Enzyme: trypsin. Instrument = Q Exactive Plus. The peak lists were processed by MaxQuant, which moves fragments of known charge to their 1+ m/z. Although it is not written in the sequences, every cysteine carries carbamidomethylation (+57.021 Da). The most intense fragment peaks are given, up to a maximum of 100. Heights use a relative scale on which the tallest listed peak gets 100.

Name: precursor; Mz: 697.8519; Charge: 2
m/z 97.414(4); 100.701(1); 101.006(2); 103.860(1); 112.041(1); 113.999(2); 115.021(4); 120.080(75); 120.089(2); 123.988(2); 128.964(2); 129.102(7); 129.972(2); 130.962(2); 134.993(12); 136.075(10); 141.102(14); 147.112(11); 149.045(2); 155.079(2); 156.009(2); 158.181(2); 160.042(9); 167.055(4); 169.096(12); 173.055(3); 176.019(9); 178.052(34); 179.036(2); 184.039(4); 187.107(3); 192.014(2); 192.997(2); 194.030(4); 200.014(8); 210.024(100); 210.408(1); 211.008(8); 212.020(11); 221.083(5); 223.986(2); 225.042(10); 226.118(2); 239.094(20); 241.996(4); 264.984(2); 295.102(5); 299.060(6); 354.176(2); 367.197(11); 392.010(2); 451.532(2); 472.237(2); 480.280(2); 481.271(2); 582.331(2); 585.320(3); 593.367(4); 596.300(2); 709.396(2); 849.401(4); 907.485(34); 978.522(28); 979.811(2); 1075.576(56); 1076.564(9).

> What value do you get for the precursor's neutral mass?
In daltons, 1393.689, from (m/z − 1.00728) × 2.

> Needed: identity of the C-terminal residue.
Lysine, K.

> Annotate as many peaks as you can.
{"147.112": "y1+", "367.197": "y3+", "480.280": "y4+", "593.367": "y5+", "907.485": "y8+", "978.522": "y9+", "1075.576": "y10+", "173.055": "b2+", "129.102": "y1-H2O+", "226.118": "internal PAG", "354.176": "internal PAGQ", "596.300": "internal PAGQEL", "120.080": "imm F", "136.075": "imm Y"}

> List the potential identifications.
DGFPAGQELLGYK
Match probability: 99%

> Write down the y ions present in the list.
y1, y3, y4, y5, y8, y9 and y10.

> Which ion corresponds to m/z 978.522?
The peak at m/z 978.522 is assigned to y9+, which represents the last 9 residues (AGQELLGYK), charge 1+.